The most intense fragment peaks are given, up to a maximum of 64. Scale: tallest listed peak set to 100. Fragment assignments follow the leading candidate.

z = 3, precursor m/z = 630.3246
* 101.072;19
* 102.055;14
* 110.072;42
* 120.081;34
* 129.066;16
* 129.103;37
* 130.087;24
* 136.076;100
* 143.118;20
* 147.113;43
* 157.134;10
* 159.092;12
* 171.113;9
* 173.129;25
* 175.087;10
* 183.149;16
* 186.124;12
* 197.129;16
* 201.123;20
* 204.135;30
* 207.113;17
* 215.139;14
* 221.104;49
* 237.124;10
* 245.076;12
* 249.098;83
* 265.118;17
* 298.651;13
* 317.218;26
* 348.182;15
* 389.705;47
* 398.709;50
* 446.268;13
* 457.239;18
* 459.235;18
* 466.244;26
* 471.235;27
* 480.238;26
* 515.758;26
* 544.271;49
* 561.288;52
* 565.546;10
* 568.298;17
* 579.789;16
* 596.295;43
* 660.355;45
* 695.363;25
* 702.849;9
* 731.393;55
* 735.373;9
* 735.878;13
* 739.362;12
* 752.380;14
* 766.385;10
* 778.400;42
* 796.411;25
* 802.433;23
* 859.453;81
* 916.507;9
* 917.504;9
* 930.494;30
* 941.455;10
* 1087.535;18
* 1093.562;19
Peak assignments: 101.072 immonium Q, 102.055 immonium E, 110.072 immonium H, 129.066 AG internal, 129.103 y1-H2O, 130.087 y1-NH3, 136.076 immonium Y, 143.118 AV-CO internal, 147.113 y1, 171.113 AV internal, 173.129 VT-CO internal, 186.124 y2-H2O, 201.123 VT internal, 204.135 y2, 221.104 a2, 237.124 TY-CO internal, 245.076 DE internal, 249.098 b2, 265.118 TY internal, 298.651 b5^2+, 317.218 y3, 348.182 b6^2+, 389.705 b7-H2O^2+, 398.709 b7^2+, 457.239 y10-NH3^2+, 459.235 b4, 471.235 b8-H2O^2+, 480.238 b8^2+, 515.758 b9^2+, 544.271 b10^2+, 561.288 y5, 568.298 a5, 579.789 b11^2+, 596.295 b5, 660.355 y6, 695.363 b6, 731.393 y7, 778.400 b7-H2O, 796.411 b7, 802.433 y8, 859.453 y9, 930.494 y10, 941.455 b8-H2O, 1087.535 b10, 1093.562 y11
Candidates:
1. [Gln->pyro-Glu]-QHPLHVTYAGAAVDELGK	99%
Formula: C85H129N23O26
Mass error: +2.1 ppm
Explained intensity: 84%
Cleavages seen: 14 of 17
Protein match: Phosphatidylethanolamine-binding protein 1 (PEBP1, P30086)
Organism: Homo sapiens
Stretches of unproven order: Q1-H2, P3-L4, D14-E15

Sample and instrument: The sample was sourced from Homo sapiens. The sample: method: Q Exactive, LC-MS/MS. The data were collected using HCD fragmentation.